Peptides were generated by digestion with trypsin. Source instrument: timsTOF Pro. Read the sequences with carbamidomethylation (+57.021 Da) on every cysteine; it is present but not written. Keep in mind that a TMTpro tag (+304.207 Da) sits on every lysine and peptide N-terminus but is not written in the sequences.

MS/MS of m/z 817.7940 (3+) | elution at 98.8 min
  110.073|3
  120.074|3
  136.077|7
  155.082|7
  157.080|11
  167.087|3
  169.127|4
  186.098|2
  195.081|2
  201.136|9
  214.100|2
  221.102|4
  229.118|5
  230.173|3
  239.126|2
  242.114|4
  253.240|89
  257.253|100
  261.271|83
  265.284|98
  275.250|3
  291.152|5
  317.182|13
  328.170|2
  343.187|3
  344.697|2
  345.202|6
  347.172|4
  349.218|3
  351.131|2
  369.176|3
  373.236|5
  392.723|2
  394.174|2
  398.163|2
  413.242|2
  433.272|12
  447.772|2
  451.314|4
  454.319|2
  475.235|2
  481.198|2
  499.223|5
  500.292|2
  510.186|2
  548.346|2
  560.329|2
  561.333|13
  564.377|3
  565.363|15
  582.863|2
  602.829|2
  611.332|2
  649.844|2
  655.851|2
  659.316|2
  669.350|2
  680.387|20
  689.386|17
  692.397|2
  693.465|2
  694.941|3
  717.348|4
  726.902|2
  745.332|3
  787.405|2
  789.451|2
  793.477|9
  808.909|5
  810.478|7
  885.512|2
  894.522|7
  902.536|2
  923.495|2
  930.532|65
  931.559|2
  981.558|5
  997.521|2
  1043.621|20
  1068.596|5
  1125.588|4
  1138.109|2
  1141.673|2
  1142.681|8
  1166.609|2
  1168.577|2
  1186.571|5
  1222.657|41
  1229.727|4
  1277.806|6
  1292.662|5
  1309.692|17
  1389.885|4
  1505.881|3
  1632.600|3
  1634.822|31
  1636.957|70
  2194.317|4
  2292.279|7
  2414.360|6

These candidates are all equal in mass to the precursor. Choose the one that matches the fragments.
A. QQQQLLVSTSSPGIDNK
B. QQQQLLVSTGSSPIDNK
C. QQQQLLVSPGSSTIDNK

Answer: C
Totals of matched b and y ions: 13 for A, 13 for B and 18 for C.

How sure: secure
Annotated peaks: 242.114 (int(SPG)), 433.272 (b1), 447.772 (y5(2+)), 451.314 (y1), 548.346 (y2-NH3), 561.333 (b2), 565.363 (y2), 602.829 (y9-H2O(2+)), 680.387 (y3), 689.386 (b3), 793.477 (y4), 894.522 (y5), 902.536 (a5), 930.532 (b5), 981.558 (y6), 1043.621 (b6), 1068.596 (y7), 1125.588 (y8), 1142.681 (b7), 1222.657 (y9), 1229.727 (b8), 1292.662 (y10-NH3), 1309.692 (y10)